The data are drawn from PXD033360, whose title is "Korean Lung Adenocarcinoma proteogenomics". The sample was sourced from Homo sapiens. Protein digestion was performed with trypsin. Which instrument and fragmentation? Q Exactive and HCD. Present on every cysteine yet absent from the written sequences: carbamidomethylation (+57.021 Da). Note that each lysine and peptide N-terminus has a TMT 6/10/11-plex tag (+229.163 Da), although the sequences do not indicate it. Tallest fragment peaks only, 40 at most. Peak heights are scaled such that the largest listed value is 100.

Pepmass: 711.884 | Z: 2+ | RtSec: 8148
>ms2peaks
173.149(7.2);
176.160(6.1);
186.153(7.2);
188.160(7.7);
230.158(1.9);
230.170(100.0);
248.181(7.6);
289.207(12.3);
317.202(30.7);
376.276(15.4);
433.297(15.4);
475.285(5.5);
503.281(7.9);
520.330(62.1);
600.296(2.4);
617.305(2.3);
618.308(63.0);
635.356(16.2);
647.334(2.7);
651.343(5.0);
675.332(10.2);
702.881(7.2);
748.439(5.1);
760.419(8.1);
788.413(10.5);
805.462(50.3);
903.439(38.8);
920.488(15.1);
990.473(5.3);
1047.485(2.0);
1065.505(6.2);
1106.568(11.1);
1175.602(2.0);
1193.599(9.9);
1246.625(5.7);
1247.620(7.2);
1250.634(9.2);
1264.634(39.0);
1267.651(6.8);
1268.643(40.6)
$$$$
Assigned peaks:
y1 +K	376.276
y2 +G	433.297
y3 +S	520.330
y4 +D	635.356
y5 +L	748.439
y6 +G	805.462
y7 +D	920.488
y8 +W	1106.568
b1 +S	317.202
b2 +W	503.281
b3 +D	618.308
b4 +G	675.332
b5 +L	788.413
b6 +D	903.439
b7 +S	990.473
b8 +G	1047.485
b3-H2O	600.296
a1	289.207
a2	475.285
a4	647.334
a5	760.419
parent-H2O^2+	702.881
tag ion	230.170
Possible identities:
  SWDGLDSGK (99%)
Modifications: only the fixed ones | Monoisotopic mass: 1421.7556 Da | Cleavages seen: 8 of 8 | Source protein: Phosphatidylethanolamine-binding protein 1 (PEBP1, P30086) | Location: 54-62 | Organism: Homo sapiens | Order taken from the database: none